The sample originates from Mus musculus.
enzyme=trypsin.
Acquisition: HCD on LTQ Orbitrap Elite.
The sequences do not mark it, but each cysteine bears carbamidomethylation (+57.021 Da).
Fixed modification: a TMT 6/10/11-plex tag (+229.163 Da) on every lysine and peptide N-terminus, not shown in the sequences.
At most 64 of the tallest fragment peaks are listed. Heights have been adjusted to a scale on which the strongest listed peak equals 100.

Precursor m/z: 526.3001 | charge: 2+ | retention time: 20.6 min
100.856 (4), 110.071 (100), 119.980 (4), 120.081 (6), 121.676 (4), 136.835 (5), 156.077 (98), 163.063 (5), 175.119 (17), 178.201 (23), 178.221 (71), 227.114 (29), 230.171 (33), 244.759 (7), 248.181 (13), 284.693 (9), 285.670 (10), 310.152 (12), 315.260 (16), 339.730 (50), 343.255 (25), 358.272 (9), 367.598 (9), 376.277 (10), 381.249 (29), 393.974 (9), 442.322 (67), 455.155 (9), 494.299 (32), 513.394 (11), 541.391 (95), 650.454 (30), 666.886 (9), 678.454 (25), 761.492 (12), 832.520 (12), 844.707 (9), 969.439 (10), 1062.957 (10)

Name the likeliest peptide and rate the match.
* IVVHM[Oxidation]AH	almost certain

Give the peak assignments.
110.071: imm H; 156.077: y1; 227.114: y2; 230.171: cleaved tag; 310.152: y3-CH4SO; 315.260: a1; 339.730: b4^2+; 343.255: b1; 442.322: b2; 494.299: prec-CH4SO^2+; 513.394: a3; 541.391: b3; 650.454: a4; 678.454: b4; 761.492: b5-CH4SO; 832.520: b6-CH4SO